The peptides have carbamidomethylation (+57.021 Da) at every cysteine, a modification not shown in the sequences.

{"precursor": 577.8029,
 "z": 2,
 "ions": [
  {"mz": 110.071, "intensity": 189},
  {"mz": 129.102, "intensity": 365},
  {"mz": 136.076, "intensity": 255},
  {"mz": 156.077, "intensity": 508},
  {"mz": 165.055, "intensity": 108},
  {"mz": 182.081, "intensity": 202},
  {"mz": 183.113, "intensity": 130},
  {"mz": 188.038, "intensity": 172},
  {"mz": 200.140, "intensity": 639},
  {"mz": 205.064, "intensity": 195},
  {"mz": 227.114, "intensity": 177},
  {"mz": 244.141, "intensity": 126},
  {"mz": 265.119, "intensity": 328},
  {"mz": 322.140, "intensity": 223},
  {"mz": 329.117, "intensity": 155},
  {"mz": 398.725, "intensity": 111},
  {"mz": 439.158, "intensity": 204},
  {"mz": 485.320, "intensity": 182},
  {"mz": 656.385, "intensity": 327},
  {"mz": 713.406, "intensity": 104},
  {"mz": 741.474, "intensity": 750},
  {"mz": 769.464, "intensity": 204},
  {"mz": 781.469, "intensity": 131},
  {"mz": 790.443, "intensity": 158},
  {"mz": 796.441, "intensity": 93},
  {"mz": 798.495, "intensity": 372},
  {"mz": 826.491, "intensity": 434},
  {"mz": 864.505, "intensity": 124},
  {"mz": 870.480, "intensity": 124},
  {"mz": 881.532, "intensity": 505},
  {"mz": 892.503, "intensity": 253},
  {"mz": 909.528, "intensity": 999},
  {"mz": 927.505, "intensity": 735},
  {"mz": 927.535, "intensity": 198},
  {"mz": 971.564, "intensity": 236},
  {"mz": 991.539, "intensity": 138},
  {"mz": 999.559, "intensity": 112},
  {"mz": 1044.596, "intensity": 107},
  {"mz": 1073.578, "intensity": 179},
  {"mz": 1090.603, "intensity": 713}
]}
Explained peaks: 182.081 = y1+, 329.117 = y2+, 244.141 = b2+, 485.320 = b4+, 656.385 = b6+, 769.464 = b7+, 826.491 = b8+, 265.119 = y2-CH4SO+, 322.140 = y3-CH4SO+, 227.114 = b2-NH3+, 909.528 = b9-CH4SO+, 741.474 = a7+, 798.495 = a8+, 136.076 = imm Y
Best match: SRLKGNLGM[Oxidation]Y
Estimated probability: 99%
Other possibilities: none close
Modifications: oxidation on M9; Chemical formula: C49H83N15O15S; Calculated mass: 1153.5914 Da; Error: -0.1 ppm; Share of listed intensity explained: 42%; Cleavages seen: 6 of 9; Protein: 3-hydroxyisobutyryl-CoA hydrolase, mitochondrial (hach-1, Q19278); Order not fixed by the main ion series: S1-R2, L3-K4, G5-N6

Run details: This one is from Caenorhabditis elegans. Sample conditions: strain: syp-4::ha(ie29); gfp::cosa-1(meIs8); genotype: HA-tagged SYP-4, GFP-tagged COSA-1; material: meiotic nuclei from germline; time: young adult (48 hours after L1); medium: peptone-enriched nematode growth medium with E. coli OP50; treatment: bait: anti-HA antibody (SYP-4::HA); extract: anti-HA immunoprecipitation, in-gel digestion. The digest was prepared with chymotrypsin.